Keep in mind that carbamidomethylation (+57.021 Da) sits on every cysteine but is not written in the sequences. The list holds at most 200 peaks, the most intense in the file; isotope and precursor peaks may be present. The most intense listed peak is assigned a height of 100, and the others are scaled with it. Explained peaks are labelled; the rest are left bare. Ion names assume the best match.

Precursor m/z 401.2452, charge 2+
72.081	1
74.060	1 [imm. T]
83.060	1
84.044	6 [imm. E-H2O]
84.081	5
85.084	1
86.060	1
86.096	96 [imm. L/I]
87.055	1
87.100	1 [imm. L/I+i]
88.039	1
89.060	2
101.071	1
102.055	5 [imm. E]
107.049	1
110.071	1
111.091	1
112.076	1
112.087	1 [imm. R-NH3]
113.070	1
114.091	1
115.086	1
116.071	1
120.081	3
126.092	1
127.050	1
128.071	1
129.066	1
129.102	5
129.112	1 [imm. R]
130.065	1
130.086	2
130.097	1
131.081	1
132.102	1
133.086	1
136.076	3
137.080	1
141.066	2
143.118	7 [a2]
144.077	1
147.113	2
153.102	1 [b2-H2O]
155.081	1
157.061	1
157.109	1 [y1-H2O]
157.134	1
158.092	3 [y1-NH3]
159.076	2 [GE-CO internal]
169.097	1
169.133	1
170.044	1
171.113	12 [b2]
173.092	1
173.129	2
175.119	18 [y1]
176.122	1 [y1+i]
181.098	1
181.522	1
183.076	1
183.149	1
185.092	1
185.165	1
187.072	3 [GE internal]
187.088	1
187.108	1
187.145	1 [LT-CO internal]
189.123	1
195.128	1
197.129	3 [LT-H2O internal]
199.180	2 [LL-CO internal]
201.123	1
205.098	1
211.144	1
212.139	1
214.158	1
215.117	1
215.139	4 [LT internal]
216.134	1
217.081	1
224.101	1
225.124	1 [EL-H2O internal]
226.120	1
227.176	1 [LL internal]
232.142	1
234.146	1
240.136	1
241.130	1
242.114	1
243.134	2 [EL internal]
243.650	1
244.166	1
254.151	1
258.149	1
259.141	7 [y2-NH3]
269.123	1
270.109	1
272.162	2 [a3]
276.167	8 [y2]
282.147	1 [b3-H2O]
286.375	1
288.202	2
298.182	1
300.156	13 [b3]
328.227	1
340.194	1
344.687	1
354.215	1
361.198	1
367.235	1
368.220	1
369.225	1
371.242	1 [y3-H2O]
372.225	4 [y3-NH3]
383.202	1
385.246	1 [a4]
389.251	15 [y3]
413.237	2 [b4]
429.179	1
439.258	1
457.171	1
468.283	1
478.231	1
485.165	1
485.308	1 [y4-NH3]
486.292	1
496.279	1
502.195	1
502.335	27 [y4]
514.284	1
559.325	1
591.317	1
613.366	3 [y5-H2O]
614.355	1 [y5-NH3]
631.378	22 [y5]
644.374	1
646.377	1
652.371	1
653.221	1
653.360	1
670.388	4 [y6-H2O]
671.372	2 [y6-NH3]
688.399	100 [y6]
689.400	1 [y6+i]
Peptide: IGELLTR, probability 0.99
Modified residues: none | Chemical formula: C35H64N10O11 | Theoretical neutral mass: 800.4756 Da | Precursor error: +0.3 ppm | Cleavages seen: 6 of 6 | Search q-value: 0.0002 | Observed mass: 800.476 Da | Residues the ladder does not order: none

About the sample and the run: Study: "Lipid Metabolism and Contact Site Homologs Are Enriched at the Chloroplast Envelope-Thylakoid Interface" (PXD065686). The sample originates from Lathyrus oleraceus. Recorded for this sample: material: chloroplast membrane fraction; extract: sucrose gradient membrane fraction, in-gel tryptic digest. Proteolytic enzyme: trypsin. Recorded on Orbitrap Eclipse.